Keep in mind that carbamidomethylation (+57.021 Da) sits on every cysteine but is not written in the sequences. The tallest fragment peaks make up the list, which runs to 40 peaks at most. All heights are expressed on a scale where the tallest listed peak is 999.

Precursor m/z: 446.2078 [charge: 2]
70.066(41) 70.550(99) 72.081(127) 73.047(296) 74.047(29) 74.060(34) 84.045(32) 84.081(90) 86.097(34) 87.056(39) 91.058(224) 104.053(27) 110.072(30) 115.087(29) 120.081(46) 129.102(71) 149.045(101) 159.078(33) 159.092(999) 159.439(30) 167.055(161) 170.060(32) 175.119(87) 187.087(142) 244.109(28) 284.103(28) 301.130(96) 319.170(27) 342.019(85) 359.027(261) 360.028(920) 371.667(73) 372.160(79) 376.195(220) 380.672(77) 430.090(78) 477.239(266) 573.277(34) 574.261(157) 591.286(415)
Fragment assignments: 175.119 (y1 +R) | 319.170 (y3 +GS) | 376.195 (y4 +G) | 477.239 (y5 +T) | 591.286 (y6 +N) | 301.130 (b3 +GGW) | 573.277 (y6-H2O) | 574.261 (y6-NH3) | 380.672 (y7-NH3(2+)) | 87.056 (a2) | 159.078 (internal TG) | 244.109 (internal GW) | 74.060 (T immonium) | 159.092 (W immonium)
Best match: GGWNTGGSR - 0.99
Chemical formula: C36H54N14O13
Precursor mass error: +1.8 ppm
Explained intensity: 44%
Bonds covered: 5 of 8
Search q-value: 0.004
Organism: Homo sapiens

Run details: The sample material stems from Homo sapiens. Peptides were produced with trypsin as the protease. Acquisition instrument: Q Exactive. Fragment peaks have been charge-reduced to 1+ wherever their charge could be determined.